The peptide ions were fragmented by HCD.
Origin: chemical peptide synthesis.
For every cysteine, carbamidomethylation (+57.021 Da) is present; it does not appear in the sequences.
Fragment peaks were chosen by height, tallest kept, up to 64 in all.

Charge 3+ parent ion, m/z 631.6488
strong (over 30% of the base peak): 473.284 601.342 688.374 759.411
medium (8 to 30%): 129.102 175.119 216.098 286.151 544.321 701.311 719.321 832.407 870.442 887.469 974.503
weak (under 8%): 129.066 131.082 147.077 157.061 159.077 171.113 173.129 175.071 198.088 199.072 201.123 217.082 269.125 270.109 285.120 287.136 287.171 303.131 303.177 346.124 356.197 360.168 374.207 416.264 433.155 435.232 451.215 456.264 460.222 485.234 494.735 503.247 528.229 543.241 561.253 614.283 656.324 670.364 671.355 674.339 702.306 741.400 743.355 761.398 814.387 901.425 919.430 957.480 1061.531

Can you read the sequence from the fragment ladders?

The precursor ion (m/z 631.6488, charge 3+) has a neutral mass of 1891.925 Da.

y ions read from the C-terminal end; the starting point is water plus a proton (19.018):
y1 175.119: +156.101 = R
y2 303.177: +128.058 = Q
y3 416.264: +113.087 = L/I
y4 473.284: +57.020 = G
y5 544.321: +71.037 = A
y6 601.342: +57.021 = G
y7 688.374: +87.032 = S
y8 759.411: +71.037 = A
y9 887.469: +128.058 = Q
y10 974.503: +87.034 = S
y11 1061.531: +87.028 = S
Subtracting the last y ion from MH+: 831.40 = a gap, not read here

For the b series, read from the N-terminus and start from a proton (1.007):
b2 159.077: +158.070 = a gap (could be A + S, or G + T, in either order)
b3 287.171: +128.094 = K
b4 374.207: +87.036 = S
b5 503.247: +129.040 = E
b7 719.321: +216.074 = a gap (could be D + T, or E + S, in either order)
b8 832.407: +113.086 = L/I
b9 919.430: +87.023 = S

The steps fix [158.070]KSE[216.074]LSSQASGAGLQR, where a mass stands for residues that they leave open. Leu and Ile weigh the same, so both are written L.

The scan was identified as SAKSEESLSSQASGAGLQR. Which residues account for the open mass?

- SA: calculated 158.069, observed 158.070
- ES: calculated 216.075, observed 216.074
Whole peptide: calculated 1891.924 Da, measured 1891.925.

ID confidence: 0.99
Marked peaks:
m/z 175.119: y1
m/z 303.177: y2
m/z 416.264: y3
m/z 473.284: y4
m/z 544.321: y5
m/z 601.342: y6
m/z 688.374: y7
m/z 759.411: y8
m/z 887.469: y9
m/z 974.503: y10
m/z 1061.531: y11
m/z 159.077: b2
m/z 287.171: b3
m/z 374.207: b4
m/z 503.247: b5
m/z 719.321: b7
m/z 360.168: b7++
m/z 832.407: b8
m/z 919.430: b9
m/z 460.222: b9++
m/z 286.151: y2-NH3
m/z 670.364: y7-H2O
m/z 741.400: y8-H2O
m/z 870.442: y9-NH3
m/z 435.232: y9-H2O++
m/z 957.480: y10-NH3
m/z 356.197: b4-H2O
m/z 485.234: b5-H2O
m/z 614.283: b6-H2O
m/z 701.311: b7-H2O
m/z 814.387: b8-H2O
m/z 901.425: b9-H2O
m/z 451.215: b9-H2O++
m/z 494.735: b10-H2O++
m/z 131.082: a2
m/z 129.066: internal-GA
m/z 147.077: internal-SS-CO
m/z 157.061: internal-SS-H2O
m/z 171.113: internal-GL
m/z 173.129: internal-SL-CO
m/z 175.071: internal-SS
m/z 198.088: internal-SQ-H2O
m/z 199.072: internal-SE-H2O
m/z 201.123: internal-SL
m/z 216.098: internal-SQ
m/z 217.082: internal-SE
m/z 269.125: internal-SQA-H2O
m/z 285.120: internal-SSQ-H2O
m/z 287.136: internal-SQA
m/z 303.131: internal-SSQ
m/z 346.124: internal-SEE
m/z 433.155: internal-SEES